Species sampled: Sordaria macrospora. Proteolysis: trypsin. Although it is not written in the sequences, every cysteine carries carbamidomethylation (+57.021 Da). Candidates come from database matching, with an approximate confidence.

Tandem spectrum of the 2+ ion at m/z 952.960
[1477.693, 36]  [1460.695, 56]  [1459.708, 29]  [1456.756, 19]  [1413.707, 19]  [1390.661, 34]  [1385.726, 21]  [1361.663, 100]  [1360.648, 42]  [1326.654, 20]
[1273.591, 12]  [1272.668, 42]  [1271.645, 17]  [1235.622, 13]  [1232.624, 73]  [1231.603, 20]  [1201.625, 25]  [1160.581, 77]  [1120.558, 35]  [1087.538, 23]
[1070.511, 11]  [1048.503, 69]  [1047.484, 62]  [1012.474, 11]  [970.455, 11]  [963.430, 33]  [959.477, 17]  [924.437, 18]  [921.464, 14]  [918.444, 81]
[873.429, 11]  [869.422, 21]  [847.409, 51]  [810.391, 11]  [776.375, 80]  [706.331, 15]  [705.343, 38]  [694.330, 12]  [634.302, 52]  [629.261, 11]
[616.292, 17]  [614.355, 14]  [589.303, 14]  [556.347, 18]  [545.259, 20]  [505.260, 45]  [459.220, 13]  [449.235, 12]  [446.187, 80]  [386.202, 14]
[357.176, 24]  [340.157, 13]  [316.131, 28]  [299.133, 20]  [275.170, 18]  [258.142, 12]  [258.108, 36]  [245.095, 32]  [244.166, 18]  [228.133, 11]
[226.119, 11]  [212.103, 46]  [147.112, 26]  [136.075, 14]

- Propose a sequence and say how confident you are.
  STQEVEALEAAAAETEQK
Match confidence: near certain

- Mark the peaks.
  y1 = 147.112, QE internal = 258.108, y2-NH3 = 258.142, y2 = 275.170, b3-H2O = 299.133, QEV internal = 357.176, y3-H2O = 386.202, b4 = 446.187, y4 = 505.260, b5 = 545.259, y5-H2O = 616.292, y5 = 634.302, y6 = 705.343, y7 = 776.375, y8 = 847.409, y9 = 918.444, y10 = 1047.484, y11 = 1160.581, y12 = 1231.603, y13 = 1360.648, y14 = 1459.708

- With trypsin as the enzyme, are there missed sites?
  The peptide contains none.

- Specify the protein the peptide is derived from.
  NADP-dependent oxidoreductase domain-containing protein (SMACR_02410, A0A8S8ZJG0), residues 522 to 539.

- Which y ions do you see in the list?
  y1, y2, y4, y5, y6, y7, y8, y9, y10, y11, y12, y13 and y14.